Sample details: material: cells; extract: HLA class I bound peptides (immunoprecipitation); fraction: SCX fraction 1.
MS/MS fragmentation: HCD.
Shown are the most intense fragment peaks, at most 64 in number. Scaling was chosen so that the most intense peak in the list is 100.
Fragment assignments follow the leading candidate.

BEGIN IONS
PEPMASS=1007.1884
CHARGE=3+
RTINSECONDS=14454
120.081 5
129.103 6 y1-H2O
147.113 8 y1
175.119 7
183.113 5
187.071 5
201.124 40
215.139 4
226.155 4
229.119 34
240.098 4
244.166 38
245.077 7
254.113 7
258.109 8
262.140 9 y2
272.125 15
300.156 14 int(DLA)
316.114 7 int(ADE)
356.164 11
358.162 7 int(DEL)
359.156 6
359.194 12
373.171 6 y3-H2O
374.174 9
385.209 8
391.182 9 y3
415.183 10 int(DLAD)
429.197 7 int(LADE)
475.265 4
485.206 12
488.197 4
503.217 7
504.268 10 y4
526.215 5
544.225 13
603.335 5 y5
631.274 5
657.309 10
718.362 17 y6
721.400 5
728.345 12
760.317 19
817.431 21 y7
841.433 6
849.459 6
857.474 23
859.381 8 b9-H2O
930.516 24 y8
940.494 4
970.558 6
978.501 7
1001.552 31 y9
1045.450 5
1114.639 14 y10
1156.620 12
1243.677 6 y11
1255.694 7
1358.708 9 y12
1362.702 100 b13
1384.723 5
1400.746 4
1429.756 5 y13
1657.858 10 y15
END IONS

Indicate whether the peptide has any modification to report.
Yes, oxidation on M4 and carbamidomethylation on C6.

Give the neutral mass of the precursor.
3018.543 Da, which is the difference m/z − 1.00728 multiplied by 3.

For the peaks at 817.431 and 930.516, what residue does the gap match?
Observed difference: 113.085. Matching residue: leucine or isoleucine (L/I). Residue mass: 113.084.

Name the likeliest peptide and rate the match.
AVGM(+15.99)AC(+57.02)AISILMKDLADELALVDVIEDK (highly likely) / AVGMAC(+57.02)AISILM(+15.99)KDLADELALVDVIEDK (less likely)

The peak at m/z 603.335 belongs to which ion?
What appears at m/z 603.335 is y5, namely the last 5 residues (VIEDK), charge 1+.

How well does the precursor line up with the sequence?
Expected m/z 1007.1849; deviation +3.5 ppm.

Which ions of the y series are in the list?
y1, y2, y3, y4, y5, y6, y7, y8, y9, y10, y11, y12, y13 and y15.

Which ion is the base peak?
m/z 1362.702: b13, the first 13 residues (AVGMACAISILMK), charge 1+.